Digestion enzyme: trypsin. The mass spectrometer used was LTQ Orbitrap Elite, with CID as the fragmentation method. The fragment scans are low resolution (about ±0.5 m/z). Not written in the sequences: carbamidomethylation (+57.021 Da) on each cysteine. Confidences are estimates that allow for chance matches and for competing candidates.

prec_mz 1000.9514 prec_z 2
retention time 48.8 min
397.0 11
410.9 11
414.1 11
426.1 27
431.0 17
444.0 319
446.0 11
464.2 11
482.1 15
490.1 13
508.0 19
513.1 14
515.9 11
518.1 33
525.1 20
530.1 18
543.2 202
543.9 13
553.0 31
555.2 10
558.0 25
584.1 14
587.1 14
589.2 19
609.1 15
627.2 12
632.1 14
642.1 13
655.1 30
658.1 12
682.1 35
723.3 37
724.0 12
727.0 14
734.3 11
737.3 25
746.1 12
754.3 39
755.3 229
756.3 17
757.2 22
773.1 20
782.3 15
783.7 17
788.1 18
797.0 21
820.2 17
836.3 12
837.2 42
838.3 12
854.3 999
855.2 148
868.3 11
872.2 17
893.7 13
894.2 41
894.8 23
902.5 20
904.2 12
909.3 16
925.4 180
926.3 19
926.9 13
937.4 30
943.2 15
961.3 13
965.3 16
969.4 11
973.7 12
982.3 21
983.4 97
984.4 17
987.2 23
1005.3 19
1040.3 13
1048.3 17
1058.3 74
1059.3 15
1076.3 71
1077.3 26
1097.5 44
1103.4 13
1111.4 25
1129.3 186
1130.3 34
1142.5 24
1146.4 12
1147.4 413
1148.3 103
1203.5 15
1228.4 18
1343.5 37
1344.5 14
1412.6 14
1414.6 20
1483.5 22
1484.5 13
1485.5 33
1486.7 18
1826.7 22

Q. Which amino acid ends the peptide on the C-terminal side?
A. That is arginine (R).

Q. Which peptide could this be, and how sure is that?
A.
#1 DDDAVAADMTAAPPAASQQR (0.99)

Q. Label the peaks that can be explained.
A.
- y4, 518.1
- y7, 757.2
- y8, 854.3
- y9, 925.4
- y11, 1097.5
- y13, 1343.5
- y15, 1485.5
- b8, 773.1
- b11, 1076.3
- b12, 1147.4
- b16, 1483.5
- b19, 1826.7
- y8-17, 837.2
- b8-18, 755.3
- b10-18, 987.2
- b11-18, 1058.3
- b12-18, 1129.3
- b8-18+i, 756.3
- y8-17+i, 838.3
- y8+i, 855.2
- y9+i, 926.3
- b11-18+i, 1059.3
- b11+i, 1077.3
- b12-18+i, 1130.3
- b12+i, 1148.3
- y13+i, 1344.5
- b16+i, 1484.5
- y15+i, 1486.7

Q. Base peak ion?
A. The peak at m/z 854.3 belongs to y8, i.e. the last 8 residues (PPAASQQR), charge 1+.

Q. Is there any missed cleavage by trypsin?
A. No missed cleavages.